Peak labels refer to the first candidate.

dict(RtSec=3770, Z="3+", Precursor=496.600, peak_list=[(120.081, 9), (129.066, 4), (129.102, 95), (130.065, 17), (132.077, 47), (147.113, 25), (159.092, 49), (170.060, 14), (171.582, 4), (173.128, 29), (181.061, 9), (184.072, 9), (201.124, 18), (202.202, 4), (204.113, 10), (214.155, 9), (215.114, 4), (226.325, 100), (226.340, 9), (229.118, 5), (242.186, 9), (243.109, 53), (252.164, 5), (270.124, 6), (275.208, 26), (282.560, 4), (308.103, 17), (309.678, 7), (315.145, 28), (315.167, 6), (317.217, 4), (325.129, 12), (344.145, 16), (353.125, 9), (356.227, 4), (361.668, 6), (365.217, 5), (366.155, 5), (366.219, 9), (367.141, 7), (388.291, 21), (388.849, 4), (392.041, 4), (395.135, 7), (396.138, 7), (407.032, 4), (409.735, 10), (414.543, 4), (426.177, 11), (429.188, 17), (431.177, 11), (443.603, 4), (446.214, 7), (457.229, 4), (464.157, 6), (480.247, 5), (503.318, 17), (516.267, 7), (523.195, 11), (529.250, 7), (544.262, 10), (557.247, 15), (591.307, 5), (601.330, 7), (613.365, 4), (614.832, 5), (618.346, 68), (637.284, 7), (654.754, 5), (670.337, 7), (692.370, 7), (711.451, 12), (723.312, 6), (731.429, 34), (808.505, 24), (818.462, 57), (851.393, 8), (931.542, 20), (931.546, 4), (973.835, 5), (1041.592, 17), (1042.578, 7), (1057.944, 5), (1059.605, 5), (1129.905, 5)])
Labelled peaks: y1 147.113; y2 275.208; y3 388.291; y4 503.318; y4²⁺ 252.164; y5 618.346; y5²⁺ 309.678; y6 731.429; y6²⁺ 366.219; y7 818.462; y7²⁺ 409.735; y8 931.546; y9 1059.605; b2 243.109; b3 429.188; b4 557.247; b5 670.337; y1-H2O 129.102; y9-H2O 1041.592; y9-NH3 1042.578; y10-NH3²⁺ 614.832; a2 215.114; a4 529.250; internal LDD 344.145; internal SLDD 431.177; internal LDDL 457.229; imm(W) 159.092
Putative IDs:
1) NQWQLSLDDLKK (prob. 99%)
Molecular formula: C66H106N18O21
Intensity explained: 49%
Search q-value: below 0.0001

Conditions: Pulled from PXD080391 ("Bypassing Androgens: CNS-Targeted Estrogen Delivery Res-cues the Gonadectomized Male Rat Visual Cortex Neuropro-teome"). The sample was taken from Rattus norvegicus. Visual cortex homogenized in 8 M urea, reduced, alkylated, trypsin digested, C18 cleanup; nanoLC on PepMap Neo C18 with Orbitrap Exploris 480, positive mode, DDA (90 min gradient) and DIA (60 min, variable 8 m/z windows). Digestion enzyme: trypsin. Acquisition instrument: Orbitrap Exploris 480.